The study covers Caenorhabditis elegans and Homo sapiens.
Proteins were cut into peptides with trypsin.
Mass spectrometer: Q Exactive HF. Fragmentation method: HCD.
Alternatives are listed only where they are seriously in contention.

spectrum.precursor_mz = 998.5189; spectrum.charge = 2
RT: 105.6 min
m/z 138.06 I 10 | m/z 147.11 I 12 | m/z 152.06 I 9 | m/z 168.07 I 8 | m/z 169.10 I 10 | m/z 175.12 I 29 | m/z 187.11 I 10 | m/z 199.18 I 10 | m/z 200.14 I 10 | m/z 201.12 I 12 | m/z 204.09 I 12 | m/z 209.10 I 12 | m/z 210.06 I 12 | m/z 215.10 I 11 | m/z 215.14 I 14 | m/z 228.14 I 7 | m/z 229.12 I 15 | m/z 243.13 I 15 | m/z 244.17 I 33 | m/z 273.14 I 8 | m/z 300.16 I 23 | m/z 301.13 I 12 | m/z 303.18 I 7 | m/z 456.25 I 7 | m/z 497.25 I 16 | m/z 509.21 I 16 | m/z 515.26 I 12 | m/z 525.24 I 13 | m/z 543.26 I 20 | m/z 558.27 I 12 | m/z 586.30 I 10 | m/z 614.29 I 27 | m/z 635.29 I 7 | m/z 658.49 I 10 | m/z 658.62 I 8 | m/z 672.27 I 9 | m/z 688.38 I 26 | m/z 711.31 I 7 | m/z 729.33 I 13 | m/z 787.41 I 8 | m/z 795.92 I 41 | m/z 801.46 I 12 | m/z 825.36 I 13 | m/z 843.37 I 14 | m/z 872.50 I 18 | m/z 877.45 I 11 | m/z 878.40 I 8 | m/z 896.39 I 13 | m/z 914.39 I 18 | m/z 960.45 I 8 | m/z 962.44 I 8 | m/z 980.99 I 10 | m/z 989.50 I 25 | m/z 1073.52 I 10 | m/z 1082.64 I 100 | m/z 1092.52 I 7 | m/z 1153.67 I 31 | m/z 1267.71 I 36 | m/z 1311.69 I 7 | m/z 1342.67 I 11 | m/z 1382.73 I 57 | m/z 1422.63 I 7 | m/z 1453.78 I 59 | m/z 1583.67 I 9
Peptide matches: {"ELYHADNAPIAISNAIQR": "99%"}
Modified residues: none; Chemical formula: C87H138N26O28; Calculated monoisotopic mass: 1995.0174 Da; Mass error: +2.9 ppm; Intensity explained: 65%; Cleavages seen: 12 of 17; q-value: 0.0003; Protein: DNA replication licensing factor MCM7 (mcm-7, O16297); Position in protein: 677-694; Organism: Caenorhabditis elegans
Ion assignments: {"y1": 175.12, "y2": 303.18, "y6": 688.38, "y7": 801.46, "y8": 872.50, "y10": 1082.64, "y11": 1153.67, "y12": 1267.71, "y13": 1382.73, "y14": 1453.78, "y15++": 795.92, "y16++": 877.45, "b2": 243.13, "b4": 543.26, "b5": 614.29, "b6": 729.33, "b7": 843.37, "b8": 914.39, "y15-NH3++": 787.41, "b4-H2O": 525.24, "b6-H2O": 711.31, "b7-H2O": 825.36, "b8-H2O": 896.39, "a2": 215.14, "a5": 586.30, "p-H2O++": 989.50, "internal AP": 169.10, "internal IS": 201.12, "internal HA": 209.10, "internal YH-CO": 273.14, "internal YH": 301.13}